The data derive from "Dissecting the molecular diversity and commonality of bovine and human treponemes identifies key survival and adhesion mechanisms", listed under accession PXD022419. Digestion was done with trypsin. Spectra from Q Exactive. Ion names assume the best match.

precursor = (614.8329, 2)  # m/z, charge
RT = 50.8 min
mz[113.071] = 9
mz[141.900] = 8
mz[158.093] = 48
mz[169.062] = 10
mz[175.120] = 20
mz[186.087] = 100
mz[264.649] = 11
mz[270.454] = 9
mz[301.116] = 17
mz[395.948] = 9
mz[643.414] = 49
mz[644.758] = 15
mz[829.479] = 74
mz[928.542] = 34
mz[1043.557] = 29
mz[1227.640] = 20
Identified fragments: 175.120 -> y1 +R | 643.414 -> y5 | 829.479 -> y7 +AD | 928.542 -> y8 +V | 1043.557 -> y9 +D | 186.087 -> b2 +NA | 301.116 -> b3 +D | 169.062 -> b2-NH3 | 158.093 -> a2
Suggested sequence: NADVADIEIIR [almost certain]
Elemental formula: C52H89N15O19 | Calculated monoisotopic mass: 1227.6459 Da | Precursor mass error: +4.3 ppm | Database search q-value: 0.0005 | Observed mass: 1227.651 Da | Order taken from the database: N1-A2, A5-D6, I7-I10